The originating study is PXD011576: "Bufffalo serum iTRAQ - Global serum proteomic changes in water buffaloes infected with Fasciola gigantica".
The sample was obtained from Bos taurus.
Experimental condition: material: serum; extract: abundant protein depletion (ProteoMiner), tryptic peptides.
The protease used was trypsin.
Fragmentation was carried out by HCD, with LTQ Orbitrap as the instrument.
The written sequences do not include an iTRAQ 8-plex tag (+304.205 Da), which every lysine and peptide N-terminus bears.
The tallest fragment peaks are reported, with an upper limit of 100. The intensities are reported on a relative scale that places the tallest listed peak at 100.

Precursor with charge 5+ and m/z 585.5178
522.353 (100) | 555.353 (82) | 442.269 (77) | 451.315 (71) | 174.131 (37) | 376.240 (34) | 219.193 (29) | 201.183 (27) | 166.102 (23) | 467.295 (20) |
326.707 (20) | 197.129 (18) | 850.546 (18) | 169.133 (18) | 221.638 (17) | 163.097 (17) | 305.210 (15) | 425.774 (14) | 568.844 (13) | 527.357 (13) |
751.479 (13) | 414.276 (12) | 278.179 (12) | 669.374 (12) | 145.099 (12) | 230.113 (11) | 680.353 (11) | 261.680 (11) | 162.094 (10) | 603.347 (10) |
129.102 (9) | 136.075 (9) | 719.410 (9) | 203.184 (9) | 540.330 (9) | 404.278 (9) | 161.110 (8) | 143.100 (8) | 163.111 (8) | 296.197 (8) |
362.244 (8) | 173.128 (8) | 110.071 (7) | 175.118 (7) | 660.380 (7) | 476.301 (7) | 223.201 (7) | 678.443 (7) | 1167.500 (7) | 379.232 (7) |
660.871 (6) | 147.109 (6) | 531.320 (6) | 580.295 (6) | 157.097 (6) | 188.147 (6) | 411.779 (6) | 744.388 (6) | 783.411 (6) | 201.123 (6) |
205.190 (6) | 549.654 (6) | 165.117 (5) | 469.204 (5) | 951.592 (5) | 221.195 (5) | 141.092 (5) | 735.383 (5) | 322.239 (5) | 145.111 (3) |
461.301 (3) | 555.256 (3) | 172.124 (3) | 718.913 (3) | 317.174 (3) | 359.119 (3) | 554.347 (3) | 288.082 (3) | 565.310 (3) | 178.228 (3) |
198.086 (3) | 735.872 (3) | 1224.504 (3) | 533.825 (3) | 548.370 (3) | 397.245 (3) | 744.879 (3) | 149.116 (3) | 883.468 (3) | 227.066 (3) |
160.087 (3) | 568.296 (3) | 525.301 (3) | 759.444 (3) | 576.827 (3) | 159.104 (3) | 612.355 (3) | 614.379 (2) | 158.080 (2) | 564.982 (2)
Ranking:
* HIPVVTQGSNVQSLTQDDGVAK, carrying a sodium ion in place of a proton (+21.982 Da) at an undetermined site, probable, 90%
Protein match: Complement C3 (C3, Q2UVX4); Organism: Bos taurus; Precursor neutral mass: 2922.553 Da
What each peak is: 110.071 immonium H, 129.102 int GV-CO, 157.097 int GV, 169.133 int PV-CO, 173.128 int VT-CO, 197.129 int PV, 201.123 int VT, 221.638 b1++, 230.113 int TQ, 261.680 y2++, 278.179 b2++, 296.197 int PVV, 305.210 whole tag, 326.707 b3++, 376.240 b4++, 397.245 y5++, 414.276 a1+, 425.774 b5++, 442.269 b1+, 451.315 y1+, 467.295 b6-H2O++, 476.301 b6++, 522.353 y2+, 525.301 int PVVTQ, 527.357 a2+, 531.320 b7-H2O++, 540.330 b7++, 555.353 b2+, 568.844 b8++, 580.295 y8++, 603.347 b9-H2O++, 612.355 b9++, 660.380 b10-H2O++, 660.871 b10-NH3++, 669.374 b10++, 678.443 y4+, 680.353 y10++, 718.913 b11++, 735.383 y11-H2O++, 735.872 y11-NH3++, 744.388 y11++, 751.479 b4+, 850.546 b5+, 951.592 b6+